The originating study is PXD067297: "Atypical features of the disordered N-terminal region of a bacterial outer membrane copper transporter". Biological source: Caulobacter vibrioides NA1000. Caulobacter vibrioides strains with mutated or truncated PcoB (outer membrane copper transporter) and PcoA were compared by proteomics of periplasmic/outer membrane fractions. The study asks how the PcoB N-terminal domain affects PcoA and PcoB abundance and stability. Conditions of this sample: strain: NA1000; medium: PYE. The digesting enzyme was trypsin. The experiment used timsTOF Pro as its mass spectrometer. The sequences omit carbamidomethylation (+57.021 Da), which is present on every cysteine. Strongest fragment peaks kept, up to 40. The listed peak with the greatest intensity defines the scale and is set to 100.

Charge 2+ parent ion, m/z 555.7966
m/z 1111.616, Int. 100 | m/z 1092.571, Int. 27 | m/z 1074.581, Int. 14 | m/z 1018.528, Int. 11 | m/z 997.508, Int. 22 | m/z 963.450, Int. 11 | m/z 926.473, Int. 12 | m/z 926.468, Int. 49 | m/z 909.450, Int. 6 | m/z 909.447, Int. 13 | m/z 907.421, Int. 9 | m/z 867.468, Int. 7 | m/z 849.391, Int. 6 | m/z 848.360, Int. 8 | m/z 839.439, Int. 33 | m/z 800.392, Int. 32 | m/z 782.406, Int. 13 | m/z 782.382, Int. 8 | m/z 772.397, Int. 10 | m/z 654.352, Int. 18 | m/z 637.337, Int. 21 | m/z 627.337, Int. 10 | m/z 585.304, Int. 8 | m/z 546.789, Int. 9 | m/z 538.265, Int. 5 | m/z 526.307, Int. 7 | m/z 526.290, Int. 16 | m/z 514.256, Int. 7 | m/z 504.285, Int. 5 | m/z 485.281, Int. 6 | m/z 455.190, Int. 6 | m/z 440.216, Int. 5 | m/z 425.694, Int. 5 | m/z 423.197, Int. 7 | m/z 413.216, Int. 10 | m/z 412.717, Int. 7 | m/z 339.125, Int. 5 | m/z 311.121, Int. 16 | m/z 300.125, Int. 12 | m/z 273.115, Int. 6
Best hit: LASGQQLISHG (prob. 99%)
Modifications: none
Error: -3.8 ppm
Intensity explained: 41%
Backbone bonds with an ion: 8 of 10
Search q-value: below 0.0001
Source protein: Ribosome hibernation promoting factor (hpf, A0A0H3CE34)
Residues: 57-67
Taxon: Caulobacter vibrioides
Neutral mass: 1109.579 Da
Peak annotations:
y3 300.125
y4 413.216
b5-NH3 440.216
y5 526.290
prec-H2O(2+) 546.789
b6 585.304
y6-NH3 637.337
y6 654.352
y7 782.406
y8 839.439
y9-NH3 909.447
y9 926.468
y10 997.508
b10-NH3 1018.528